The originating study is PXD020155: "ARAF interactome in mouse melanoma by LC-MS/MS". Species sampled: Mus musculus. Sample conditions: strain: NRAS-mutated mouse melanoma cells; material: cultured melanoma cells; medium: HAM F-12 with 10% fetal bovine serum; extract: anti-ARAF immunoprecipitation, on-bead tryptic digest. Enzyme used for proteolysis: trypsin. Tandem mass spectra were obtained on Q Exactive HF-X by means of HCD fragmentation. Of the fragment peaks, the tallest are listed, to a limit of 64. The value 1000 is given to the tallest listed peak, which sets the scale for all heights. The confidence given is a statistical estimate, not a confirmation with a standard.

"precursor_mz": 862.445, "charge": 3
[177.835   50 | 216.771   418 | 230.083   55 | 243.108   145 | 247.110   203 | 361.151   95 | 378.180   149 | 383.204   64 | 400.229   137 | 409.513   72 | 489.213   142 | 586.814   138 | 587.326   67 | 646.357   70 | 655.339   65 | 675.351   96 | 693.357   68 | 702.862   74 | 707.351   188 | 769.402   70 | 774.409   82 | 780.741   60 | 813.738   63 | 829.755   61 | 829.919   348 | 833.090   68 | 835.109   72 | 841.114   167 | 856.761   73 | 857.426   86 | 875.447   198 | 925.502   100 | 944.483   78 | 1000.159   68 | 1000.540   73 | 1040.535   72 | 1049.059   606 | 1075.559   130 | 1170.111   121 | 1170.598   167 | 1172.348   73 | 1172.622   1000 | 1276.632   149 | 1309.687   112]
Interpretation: VM[Oxidation]NQPLNHVNLHPSITSTSVPQR - probable
Formula: C110H181N35O35S; Matched intensity: 63%; Backbone bonds with an ion: 10 of 22; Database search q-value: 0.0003; Source protein: WW domain-containing transcription regulator protein 1 (Wwtr1, Q9EPK5); Taxon: Mus musculus; Neutral mass: 2584.313 Da
Identified fragments: internal-NQ (243.108), b2 (247.110), b3 (361.151), y3-NH3 (383.204), y3 (400.229), b4 (489.213), y11^2+ (586.814), y12^2+ (655.339), internal-PLNHVN (675.351), b12^2+ (707.351), y7 (774.409), parent-CH4SO^3+ (841.114), parent-NH3^3+ (856.761), y8 (875.447), y18^2+ (1000.540), y19-NH3^2+ (1040.535), y19^2+ (1049.059), y10 (1075.559), y21^2+ (1170.111), y11 (1172.622), b11 (1276.632), y12 (1309.687)